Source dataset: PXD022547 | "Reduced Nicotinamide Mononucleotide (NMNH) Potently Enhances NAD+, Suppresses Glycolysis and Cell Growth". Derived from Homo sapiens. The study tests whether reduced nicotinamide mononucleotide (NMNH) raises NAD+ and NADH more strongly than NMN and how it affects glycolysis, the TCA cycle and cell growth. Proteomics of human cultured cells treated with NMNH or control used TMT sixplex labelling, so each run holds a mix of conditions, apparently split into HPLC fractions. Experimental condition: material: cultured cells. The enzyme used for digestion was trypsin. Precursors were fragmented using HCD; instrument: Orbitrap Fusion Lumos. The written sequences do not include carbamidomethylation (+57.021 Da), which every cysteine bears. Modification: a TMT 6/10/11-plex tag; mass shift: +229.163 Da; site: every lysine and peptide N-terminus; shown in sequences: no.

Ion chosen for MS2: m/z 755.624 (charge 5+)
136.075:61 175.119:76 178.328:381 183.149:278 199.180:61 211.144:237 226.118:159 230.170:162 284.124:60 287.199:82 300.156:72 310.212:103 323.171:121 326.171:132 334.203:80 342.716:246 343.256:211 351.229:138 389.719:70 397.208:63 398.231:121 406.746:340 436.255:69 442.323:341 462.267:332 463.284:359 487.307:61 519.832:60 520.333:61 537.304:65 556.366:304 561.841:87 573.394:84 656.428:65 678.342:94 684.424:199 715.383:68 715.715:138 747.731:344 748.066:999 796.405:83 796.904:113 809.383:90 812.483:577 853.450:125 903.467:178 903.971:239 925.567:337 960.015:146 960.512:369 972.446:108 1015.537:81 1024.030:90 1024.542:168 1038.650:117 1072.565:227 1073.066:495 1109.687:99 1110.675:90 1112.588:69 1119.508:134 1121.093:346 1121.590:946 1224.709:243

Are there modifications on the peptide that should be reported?
No.

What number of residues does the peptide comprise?
It contains 29 residues.

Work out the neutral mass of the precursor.
Taking the proton mass 1.00728 off the m/z and then multiplying by 5 gives 3773.084 Da.

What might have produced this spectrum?
LVNQQLLADPLVPPQLTIKDFYMTDSISR
Match confidence: 0.99

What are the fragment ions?
| m/z | ion |
|---|---|
| 175.12 | y1 +R |
| 462.27 | y4 +SIS |
| 678.34 | y6 +TD |
| 809.38 | y7 +M |
| 972.45 | y8 +Y |
| 1119.51 | y9 +F |
| 796.41 | y11^2+ +KD |
| 903.47 | y13^2+ +TI |
| 960.02 | y14^2+ +L |
| 1072.57 | y16^2+ +PQ |
| 715.38 | y16^3+ |
| 1121.09 | y17^2+ +P |
| 747.73 | y17^3+ |
| 343.26 | b1 +L |
| 442.32 | b2 +V |
| 556.37 | b3 +N |
| 684.42 | b4 +Q |
| 812.48 | b5 +Q |
| 925.57 | b6 +L |
| 1038.65 | b7 +L |
| 1109.69 | b8 +A |
| 1224.71 | b9 +D |
| 1112.59 | y17-NH3^2+ |
| 656.43 | a4 |
| 284.12 | int(ADP) |
| 300.16 | int(LAD) |
| 310.21 | int(PLV) |
| 323.17 | int(PPQ) |
| 326.17 | int(DPL) |
| 397.21 | int(LADP) |
| 436.26 | int(PPQL) |
| 537.30 | int(PPQLT) |
| 136.08 | Imm-Y |
| 230.17 | whole tag |
| 715.72 | y16^3+ isotope |
| 796.90 | y11^2+ isotope |
| 903.97 | y13^2+ isotope |
| 1073.07 | y16^2+ isotope |

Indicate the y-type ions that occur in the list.
y1, y4, y6, y7, y8, y9, y11, y13, y14, y16 and y17.

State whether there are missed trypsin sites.
1 altogether: after K19.

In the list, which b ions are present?
b1, b2, b3, b4, b5, b6, b7, b8 and b9.

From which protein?
NADH-ubiquinone oxidoreductase 75 kDa subunit, mitochondrial (NDUFS1, P28331), residues 674 to 702.